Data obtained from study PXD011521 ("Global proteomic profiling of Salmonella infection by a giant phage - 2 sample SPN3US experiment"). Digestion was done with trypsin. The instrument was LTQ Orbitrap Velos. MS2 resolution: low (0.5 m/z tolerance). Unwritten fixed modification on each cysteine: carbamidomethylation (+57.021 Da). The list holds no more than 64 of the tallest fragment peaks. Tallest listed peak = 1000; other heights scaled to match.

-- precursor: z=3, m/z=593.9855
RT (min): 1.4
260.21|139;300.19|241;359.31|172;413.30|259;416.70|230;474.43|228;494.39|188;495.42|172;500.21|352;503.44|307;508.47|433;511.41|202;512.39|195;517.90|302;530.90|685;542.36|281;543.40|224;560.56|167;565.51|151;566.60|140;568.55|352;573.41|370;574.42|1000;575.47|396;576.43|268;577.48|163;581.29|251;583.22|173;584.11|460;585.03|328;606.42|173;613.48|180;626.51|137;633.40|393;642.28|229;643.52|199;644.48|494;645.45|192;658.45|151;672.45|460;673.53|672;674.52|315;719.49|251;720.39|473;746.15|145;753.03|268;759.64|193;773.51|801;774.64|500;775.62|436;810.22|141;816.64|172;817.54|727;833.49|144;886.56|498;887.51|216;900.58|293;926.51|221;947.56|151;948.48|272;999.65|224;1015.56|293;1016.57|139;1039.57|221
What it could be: {"HGANLILLDISDEIEK": "99%"}
Mods: none | Calculated monoisotopic mass: 1778.9414 Da | Bond coverage: 9 of 15 | Measured neutral mass: 1778.935 Da | Residues whose order the peaks leave open: H1-L5, D12-I14
Identified fragments: [(574.42, "b11++"), (817.54, "b15++"), (530.90, "b10++"), (644.48, "y11++"), (720.39, "y6+"), (633.40, "y5+"), (948.48, "y8+"), (753.03, "b14++"), (719.49, "b7+"), (416.70, "b8++"), (474.43, "b9++"), (606.42, "b6+"), (947.56, "b9+"), (565.51, "b11-H2O++"), (833.49, "y7+")]